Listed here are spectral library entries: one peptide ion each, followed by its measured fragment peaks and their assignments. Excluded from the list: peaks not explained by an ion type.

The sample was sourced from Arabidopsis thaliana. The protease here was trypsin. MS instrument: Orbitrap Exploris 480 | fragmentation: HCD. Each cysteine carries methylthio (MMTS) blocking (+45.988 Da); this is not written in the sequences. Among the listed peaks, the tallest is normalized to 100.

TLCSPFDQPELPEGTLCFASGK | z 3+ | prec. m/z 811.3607
1494.712	12 y(14)
1268.611	13 y(12)
1155.520	100 y(11)
1148.464	10 b(10)-NH3+i
1147.452	8 b(10)-NH3
1146.467	8 b(10)-H2O
1137.516	8 y(11)-H2O
1058.468	21 y(10)
938.379	17 b(8)
929.422	46 y(9)
920.369	10 b(8)-H2O
872.403	12 y(8)
771.356	10 y(7)
658.271	23 y(6)
578.264	44 y(11)(2+)
569.259	9 y(11)-H2O(2+)
509.273	13 y(5)
488.216	18 int PFDQ
470.193	6 int DQPE
364.138	8 b(3)
362.204	13 y(4)
360.156	21 int PFD
340.187	12 int PEL
291.167	15 y(3)
284.125	13 int PEG
244.093	10 int DQ
227.103	62 int PE
215.139	34 b(2)
199.108	39 int PE-CO
197.129	9 b(2)-H2O
187.144	45 a(2)
147.113	7 y(1)
129.103	12 y(1)-H2O
120.081	27 immonium F
Confidence in the match: 99%